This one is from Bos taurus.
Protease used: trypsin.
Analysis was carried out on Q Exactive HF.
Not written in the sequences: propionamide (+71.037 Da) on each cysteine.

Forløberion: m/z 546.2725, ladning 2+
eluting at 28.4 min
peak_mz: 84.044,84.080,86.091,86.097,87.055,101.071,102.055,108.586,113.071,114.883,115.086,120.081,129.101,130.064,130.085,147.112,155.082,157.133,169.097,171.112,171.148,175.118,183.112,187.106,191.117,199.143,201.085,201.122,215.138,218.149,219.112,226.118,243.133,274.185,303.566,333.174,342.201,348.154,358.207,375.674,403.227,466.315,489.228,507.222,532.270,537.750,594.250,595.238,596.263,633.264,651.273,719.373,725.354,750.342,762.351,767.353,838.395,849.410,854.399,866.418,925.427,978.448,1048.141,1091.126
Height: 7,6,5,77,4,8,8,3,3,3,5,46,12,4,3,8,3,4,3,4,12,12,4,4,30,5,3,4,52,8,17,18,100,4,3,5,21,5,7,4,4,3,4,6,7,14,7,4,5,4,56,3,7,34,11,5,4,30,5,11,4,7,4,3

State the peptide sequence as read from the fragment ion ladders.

Since the precursor at m/z 546.2725 has charge 2+, its neutral mass is 1090.530 Da.

y ladder, read from the C-terminal end, beginning with water plus a proton (19.018):
y1 147.112: +128.094 = K
y2 218.149: +71.037 = A
y3 333.174: +115.025 = D
y4 507.222: +174.048 = C(+71.04)
y5 594.250: +87.028 = S
y6 651.273: +57.023 = G
y7 750.342: +99.069 = V
y8 849.410: +99.068 = V
y9 978.448: +129.038 = E
MH+ exceeds the last y ion by 113.09, corresponding to L/I

Series: b; read from: N-terminus; start: a proton (1.007):
b2 243.133: +242.126 = a mass that would fit E + L/I, or K + N
b3 342.201: +99.068 = V

The peptide IEVVGSCDAK is the match, with a theoretical mass of 1090.533 Da. Telling L from I takes more than these masses.

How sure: 0.99
Fragment ions: 243.133 = b2 | 86.097 = imm(L/I) | 651.273 = y6 | 215.138 = a2 | 750.342 = y7 | 849.410 = y8 | 342.201 = b3 | 129.101 = y1-H2O | 171.148 = internal VV-CO | 218.149 = y2 | 102.055 = imm(E) | 147.112 = y1 | 594.250 = y5 | 84.044 = imm(E-H2O) | 978.448 = y9 | 84.080 = imm(K-NH3) | 507.222 = y4 | 333.174 = y3 | 199.143 = internal VV | 375.674 = y7^2 | 201.122 = y2-NH3 | 633.264 = y6-H2O | 130.085 = y1-NH3